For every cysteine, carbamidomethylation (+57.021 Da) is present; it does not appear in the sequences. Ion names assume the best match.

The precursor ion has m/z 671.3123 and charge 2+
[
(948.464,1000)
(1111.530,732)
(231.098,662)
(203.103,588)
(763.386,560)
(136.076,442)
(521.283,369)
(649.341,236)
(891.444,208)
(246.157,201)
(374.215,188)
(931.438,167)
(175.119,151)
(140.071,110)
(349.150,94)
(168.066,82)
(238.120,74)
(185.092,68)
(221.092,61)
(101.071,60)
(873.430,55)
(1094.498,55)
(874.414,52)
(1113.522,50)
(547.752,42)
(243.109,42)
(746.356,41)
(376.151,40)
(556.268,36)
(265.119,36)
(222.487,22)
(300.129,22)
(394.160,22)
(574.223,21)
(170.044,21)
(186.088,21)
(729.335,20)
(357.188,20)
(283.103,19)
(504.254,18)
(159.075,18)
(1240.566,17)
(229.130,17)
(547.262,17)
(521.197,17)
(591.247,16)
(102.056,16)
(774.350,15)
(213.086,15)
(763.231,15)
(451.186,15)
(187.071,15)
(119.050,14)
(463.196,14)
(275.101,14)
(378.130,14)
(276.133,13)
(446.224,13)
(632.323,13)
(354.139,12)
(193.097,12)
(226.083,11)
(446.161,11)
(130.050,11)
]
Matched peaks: 175.119 = y_1 +R | 246.157 = y_2 +A | 374.215 = y_3 +Q | 521.283 = y_4 +F | 649.341 = y_5 +Q | 763.386 = y_6 +N | 891.444 = y_7 +Q | 446.224 = y_7++ | 948.464 = y_8 +G | 1111.530 = y_9 +Y | 556.268 = y_9++ | 1240.566 = y_10 +E | 231.098 = b_2 +TE | 394.160 = b_3 +Y | 451.186 = b_4 +G | 229.130 = y_2-NH3 | 357.188 = y_3-NH3 | 504.254 = y_4-NH3 | 746.356 = y_6-NH3 | 874.414 = y_7-NH3 | 931.438 = y_8-NH3 | 1094.498 = y_9-NH3 | 547.752 = y_9-NH3++ | 213.086 = b_2-H2O | 376.151 = b_3-H2O | 203.103 = a_2 | 186.088 = internal-GQ | 193.097 = internal-YG-CO | 221.092 = internal-YG | 243.109 = internal-QN | 276.133 = internal-QF | 300.129 = internal-GQN | 349.150 = internal-YGQ | 463.196 = internal-YGQN | 101.071 = imm(Q) | 102.056 = imm(E) | 136.076 = imm(Y)
Best hit: TEYGQNQFQAR
Assignment confidence: 0.99
Mods: none
Formula: C57H84N18O20
Monoisotopic mass: 1340.6109 Da
Mass error: -0.7 ppm
Cleavages seen: 10 of 10
Residues whose order the peaks leave open: none

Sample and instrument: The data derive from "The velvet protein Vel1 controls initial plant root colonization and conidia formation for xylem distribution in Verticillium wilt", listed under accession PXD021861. Sample from Verticillium dahliae JR2. Recorded for this sample: strain: JR2; material: mycelium; medium: potato dextrose medium; time: 72 h growth; extract: GFP-Trap affinity pull-down. Protein digestion was performed with trypsin. Instrument: Q Exactive HF. These are deconvoluted peaks, so an ion of higher charge, the precursor included, can appear at its 1+ m/z.